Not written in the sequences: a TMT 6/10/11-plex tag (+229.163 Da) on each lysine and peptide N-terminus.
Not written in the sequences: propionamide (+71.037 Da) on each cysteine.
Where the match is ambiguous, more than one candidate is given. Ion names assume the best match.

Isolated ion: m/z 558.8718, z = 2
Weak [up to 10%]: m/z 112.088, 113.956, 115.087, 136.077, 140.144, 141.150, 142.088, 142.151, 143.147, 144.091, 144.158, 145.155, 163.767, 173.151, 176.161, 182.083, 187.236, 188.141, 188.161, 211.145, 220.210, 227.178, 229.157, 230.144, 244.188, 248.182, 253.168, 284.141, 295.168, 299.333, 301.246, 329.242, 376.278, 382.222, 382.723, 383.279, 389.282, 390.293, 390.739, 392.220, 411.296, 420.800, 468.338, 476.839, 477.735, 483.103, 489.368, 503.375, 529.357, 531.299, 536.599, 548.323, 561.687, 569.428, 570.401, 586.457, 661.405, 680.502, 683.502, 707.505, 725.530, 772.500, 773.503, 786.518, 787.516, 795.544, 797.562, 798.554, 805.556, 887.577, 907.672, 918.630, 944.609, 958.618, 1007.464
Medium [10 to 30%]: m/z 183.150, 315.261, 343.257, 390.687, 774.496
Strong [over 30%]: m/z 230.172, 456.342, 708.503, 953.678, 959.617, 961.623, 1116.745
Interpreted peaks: 182.083 (y1); 295.168 (y2); 392.220 (y3); 548.323 (y4); 661.405 (y5); 774.496 (y6); 343.257 (b1); 456.342 (b2); 569.428 (b3); 725.530 (b4); 468.338 (b6++); 531.299 (y4-NH3); 708.503 (b4-NH3); 805.556 (b5-NH3); 315.261 (a1); 1116.745 (parent); 383.279 (internal-LIR); 112.088 (immonium R-NH3); 136.077 (immonium Y); 230.172 (whole tag)
Proposed peptides:
1) ILIRPLY (prob. 0.99)
Elemental formula: C52[13C]4H94N11[15N]O11 | Calculated monoisotopic mass: 1115.7270 Da | Bond coverage: 6 of 6 | Taxon: Mus musculus | Stretches of unproven order: none

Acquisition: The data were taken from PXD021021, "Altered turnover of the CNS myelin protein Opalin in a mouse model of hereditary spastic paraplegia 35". The sample material stems from Mus musculus. Recorded for this sample: material: brain myelin; mixed conditions: wild type and FA2H knockout at 6, 13 and 17 months. The enzyme used for digestion was trypsin. Spectra from LTQ Orbitrap Velos. Processing: isotope clusters collapsed and converted to charge 1; other peaks left as measured.